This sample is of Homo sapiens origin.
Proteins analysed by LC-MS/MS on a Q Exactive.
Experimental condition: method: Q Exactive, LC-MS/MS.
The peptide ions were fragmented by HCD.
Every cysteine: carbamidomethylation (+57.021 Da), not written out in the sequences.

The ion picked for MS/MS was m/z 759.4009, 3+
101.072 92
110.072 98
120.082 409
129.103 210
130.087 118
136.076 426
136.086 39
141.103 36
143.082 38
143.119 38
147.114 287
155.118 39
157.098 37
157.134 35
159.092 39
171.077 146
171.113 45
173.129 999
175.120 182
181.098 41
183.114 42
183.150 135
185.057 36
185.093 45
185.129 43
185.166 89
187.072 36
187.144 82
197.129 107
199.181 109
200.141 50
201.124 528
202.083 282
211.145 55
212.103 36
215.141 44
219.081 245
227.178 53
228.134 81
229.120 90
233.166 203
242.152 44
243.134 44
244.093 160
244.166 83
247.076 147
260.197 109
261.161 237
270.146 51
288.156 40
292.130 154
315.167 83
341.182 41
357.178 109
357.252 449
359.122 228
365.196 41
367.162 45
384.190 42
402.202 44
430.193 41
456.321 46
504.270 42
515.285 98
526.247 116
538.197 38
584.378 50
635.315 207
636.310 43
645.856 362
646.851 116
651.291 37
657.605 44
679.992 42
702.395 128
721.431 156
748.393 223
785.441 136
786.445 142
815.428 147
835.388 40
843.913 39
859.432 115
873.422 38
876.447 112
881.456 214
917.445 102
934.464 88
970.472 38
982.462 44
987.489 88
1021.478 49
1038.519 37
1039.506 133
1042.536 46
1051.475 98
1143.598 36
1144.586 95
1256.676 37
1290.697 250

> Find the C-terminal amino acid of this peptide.
K = lysine.

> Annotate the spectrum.
101.072: immonium Q
110.072: immonium H
129.103: y1-H2O
130.087: y1-NH3
147.114: y1
173.129: a2
183.114: b2-H2O
201.124: b2
260.197: y2
270.146: b3-H2O
288.156: b3
315.167: internal LSN
357.178: internal LDQ
357.252: y3
359.122: internal DQD
365.196: internal HQV
384.190: b4-H2O
402.202: b4
430.193: internal SNLD
456.321: y4
515.285: b5
584.378: y5
645.856: y11++
702.395: y12++
721.431: y6
815.428: y14-NH3++
881.456: y15++
1038.519: y18++
1290.697: y11

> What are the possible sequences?
SLSNLDQDLPNNMIHQVPIK, probability 99%